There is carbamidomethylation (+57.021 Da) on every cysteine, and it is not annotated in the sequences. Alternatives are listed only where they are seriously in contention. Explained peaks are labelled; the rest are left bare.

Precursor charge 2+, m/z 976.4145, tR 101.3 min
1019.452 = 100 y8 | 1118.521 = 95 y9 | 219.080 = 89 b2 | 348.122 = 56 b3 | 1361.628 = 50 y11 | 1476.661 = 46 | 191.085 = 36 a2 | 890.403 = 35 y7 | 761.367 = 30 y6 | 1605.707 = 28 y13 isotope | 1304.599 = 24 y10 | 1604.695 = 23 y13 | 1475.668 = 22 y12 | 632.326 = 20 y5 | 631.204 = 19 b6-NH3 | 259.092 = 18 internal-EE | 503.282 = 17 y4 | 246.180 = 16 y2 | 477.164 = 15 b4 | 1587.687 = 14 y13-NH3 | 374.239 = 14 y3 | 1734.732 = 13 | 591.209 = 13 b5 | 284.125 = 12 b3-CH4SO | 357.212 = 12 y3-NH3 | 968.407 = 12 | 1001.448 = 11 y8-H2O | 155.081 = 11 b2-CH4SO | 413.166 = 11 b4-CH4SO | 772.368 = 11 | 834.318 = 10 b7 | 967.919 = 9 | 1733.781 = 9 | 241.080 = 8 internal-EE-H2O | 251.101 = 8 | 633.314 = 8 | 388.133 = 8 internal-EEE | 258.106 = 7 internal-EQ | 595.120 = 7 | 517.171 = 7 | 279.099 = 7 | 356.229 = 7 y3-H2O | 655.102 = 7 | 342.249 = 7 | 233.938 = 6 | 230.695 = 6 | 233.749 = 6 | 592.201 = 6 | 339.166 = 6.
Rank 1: M(ox)AEENGWVEEEEEQVK (0.99)
Modifications: oxidation on M1
Formula: C81H122N20O34S
Calculated monoisotopic mass: 1950.8153 Da
Backbone bonds with an ion: 13 of 15
From protein: Ferredoxin oxidoreductase gamma subunit (forG2, O67231)
Position in protein: 213-228
Neutral mass: 1950.814 Da
Order not fixed by the main ion series: M1-A2, V15-K16

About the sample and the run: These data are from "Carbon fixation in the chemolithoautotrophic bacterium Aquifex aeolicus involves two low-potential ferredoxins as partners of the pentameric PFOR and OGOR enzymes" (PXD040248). The biological material was derived from Aquifex aeolicus. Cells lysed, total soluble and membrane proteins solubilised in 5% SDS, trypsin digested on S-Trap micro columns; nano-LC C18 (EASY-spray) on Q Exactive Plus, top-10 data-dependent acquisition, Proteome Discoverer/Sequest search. Protein digestion was performed with trypsin. Precursors were fragmented using HCD.